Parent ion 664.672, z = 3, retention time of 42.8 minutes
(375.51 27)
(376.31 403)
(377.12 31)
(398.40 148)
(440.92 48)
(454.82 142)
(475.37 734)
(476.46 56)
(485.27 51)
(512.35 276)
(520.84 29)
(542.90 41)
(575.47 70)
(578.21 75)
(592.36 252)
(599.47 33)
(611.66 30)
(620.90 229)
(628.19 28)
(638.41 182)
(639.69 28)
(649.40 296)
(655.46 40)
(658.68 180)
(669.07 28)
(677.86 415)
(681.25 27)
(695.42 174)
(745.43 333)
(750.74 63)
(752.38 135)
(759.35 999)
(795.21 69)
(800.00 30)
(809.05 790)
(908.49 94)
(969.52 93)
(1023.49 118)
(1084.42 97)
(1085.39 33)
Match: (+229.16)-H(+57.02)EQNIDC(+57.02)GGGYVK(+229.16)
Probability: 0.70
Next best: another sequence or form 0.30
Neutral mass: 1990.994 Da
Marked peaks: y(1) (376.31); y(1) 13C (377.12); b(4)++ (398.40); b(5)++ (454.82); y(2) (475.37); y(2) 13C (476.46); y(7)++ (485.27); b(6)++ (512.35); y(8)++ (542.90); b(7)++ (592.36); y(9)++ (599.47); b(8)++ (620.90); y(3) (638.41); b(9)++ (649.40); p-H2O+++ (658.68); b(10)++ (677.86); b(3) (681.25); y(4) (695.42); y(5) (752.38); b(11)++ (759.35); b(12)-H2O++ (800.00); b(12)++ (809.05); b(5) (908.49); y(7) (969.52); b(6) (1023.49); y(8) (1084.42); y(8) 13C (1085.39)

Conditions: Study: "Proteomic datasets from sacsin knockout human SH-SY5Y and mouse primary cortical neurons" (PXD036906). The sample analysed here came from Mus musculus. Enzymatic digestion was performed using trypsin. Fragment ions were generated by CID. Fragment tolerance: 0.5 m/z.